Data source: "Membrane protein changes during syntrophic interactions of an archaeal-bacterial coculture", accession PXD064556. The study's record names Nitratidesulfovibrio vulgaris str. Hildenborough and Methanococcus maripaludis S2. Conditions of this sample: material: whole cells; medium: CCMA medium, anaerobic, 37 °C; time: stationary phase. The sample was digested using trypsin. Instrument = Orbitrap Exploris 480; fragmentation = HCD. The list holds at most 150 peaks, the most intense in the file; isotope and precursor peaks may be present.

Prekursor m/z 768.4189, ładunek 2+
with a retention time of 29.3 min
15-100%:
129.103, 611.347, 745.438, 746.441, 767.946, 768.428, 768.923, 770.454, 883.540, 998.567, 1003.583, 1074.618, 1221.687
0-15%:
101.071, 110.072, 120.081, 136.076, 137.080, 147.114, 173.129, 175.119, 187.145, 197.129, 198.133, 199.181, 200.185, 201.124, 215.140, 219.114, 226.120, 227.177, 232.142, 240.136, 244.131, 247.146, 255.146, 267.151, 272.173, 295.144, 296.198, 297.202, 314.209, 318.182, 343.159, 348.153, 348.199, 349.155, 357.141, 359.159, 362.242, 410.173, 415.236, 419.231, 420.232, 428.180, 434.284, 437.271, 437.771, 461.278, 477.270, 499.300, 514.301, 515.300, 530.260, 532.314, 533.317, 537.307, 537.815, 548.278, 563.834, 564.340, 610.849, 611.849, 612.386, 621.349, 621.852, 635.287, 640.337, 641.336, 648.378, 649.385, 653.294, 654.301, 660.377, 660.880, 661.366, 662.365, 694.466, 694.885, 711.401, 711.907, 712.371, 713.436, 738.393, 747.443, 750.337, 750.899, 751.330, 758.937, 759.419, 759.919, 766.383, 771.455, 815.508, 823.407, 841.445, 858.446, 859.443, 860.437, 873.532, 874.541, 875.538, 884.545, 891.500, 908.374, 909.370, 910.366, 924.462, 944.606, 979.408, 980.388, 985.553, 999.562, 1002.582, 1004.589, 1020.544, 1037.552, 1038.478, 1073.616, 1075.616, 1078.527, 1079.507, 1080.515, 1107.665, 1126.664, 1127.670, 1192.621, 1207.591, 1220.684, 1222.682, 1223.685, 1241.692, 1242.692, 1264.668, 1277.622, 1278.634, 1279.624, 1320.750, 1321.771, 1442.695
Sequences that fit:
1) FFDKDLGTIGGIPR (0.99)
Molecular formula: C71H110N18O20
Matched intensity: 26%
Bonds covered: 11 of 13
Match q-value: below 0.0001
Source protein: Hydroxylamine reductase (hcp, A0A0H3A6S9)
Protein's organism: Nitratidesulfovibrio vulgaris
Observed mass: 1534.823 Da
Explained peaks: y8 = 770.454; y10 = 998.567; y9 = 883.540; Imm-F = 120.081; y5 = 499.300; a2 = 267.151; y12 = 1241.692; y12²⁺ = 621.349; y11²⁺ = 563.834; b5 = 653.294; y2 = 272.173; b3 = 410.173; p-H2O²⁺ = 759.419; y10 M+1 = 999.562; b6 = 766.383; y6 = 612.386; y13²⁺ = 694.885; y7 = 713.436; y8 M+1 = 771.455; y11 = 1126.664; y1 = 175.119; b2 = 295.144; y12 M+1 = 1242.692; y9 M+1 = 884.545; p-H2O²⁺ M+1 = 759.919; y12²⁺ M+1 = 621.852; y2-NH3 = 255.146; y11²⁺ M+1 = 564.340; b5 M+1 = 654.301; b12 = 1264.668; int. DKD = 359.159; b5-H2O = 635.287; y11 M+1 = 1127.670; b7 = 823.407; b8 = 924.462
Further peaks fit a co-eluting peptide: ITVFAEKPGFVIGR [z=2] - b2 = 215.140; y2 = 232.142; b3 = 314.209; b4 = 461.278; b5 = 532.314; y7 = 745.438; y8 = 873.532; y9 = 1002.582; y10 = 1073.616; y11 = 1220.684